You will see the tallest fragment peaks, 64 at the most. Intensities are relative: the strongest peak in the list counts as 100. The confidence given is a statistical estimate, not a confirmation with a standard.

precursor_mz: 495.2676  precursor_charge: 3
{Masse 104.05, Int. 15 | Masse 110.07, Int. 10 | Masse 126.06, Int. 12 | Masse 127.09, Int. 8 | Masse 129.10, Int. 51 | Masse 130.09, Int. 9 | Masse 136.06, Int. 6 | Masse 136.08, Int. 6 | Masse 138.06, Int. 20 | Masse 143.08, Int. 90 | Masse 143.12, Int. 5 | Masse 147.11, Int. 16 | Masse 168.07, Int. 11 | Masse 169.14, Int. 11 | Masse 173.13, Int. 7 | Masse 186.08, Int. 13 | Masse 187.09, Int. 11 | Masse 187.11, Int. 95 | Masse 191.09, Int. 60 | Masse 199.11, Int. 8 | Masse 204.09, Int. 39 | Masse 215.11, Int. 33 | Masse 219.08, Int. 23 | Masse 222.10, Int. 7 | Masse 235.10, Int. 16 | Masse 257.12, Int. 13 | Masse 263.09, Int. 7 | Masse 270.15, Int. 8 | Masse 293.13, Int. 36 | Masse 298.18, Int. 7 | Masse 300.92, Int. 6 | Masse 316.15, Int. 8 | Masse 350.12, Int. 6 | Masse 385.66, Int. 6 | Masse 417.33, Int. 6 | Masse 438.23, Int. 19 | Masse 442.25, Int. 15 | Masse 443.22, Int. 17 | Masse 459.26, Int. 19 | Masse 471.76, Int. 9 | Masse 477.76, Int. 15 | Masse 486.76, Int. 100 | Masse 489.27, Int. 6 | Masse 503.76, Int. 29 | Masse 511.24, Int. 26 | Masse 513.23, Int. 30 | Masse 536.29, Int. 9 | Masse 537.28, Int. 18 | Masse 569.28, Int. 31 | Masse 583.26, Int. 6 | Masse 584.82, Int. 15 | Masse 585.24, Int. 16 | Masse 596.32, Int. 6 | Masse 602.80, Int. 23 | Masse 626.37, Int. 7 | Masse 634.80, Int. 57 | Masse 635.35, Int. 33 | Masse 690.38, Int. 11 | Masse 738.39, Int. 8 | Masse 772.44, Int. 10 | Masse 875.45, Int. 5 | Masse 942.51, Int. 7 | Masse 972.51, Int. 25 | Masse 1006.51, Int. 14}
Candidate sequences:
* DVTPVPHN(-nh3)GSRPPK - likely, 65%
Precursor neutral mass: 1482.781 Da
Ion assignments:
imm(H) 110.07
y1-H2O 129.10
y1-NH3 130.09
y1 147.11
a2 187.11
b2 215.11
int. VTP 298.18
b3 316.15
y8++ 438.23
y9-H2O++ 477.76
y9++ 486.76
p-H2O+++ 489.27
y10++ 536.29
y11++ 584.82
y12++ 635.35
y7 738.39
y8 875.45
y9 972.51

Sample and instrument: Conditions of this sample: material: bacterial cells; medium: meat simulation medium; time: exponential growth phase. Enzymatic digestion was performed using trypsin. The mass spectrometer used was Q Exactive HF-X, with HCD as the fragmentation method.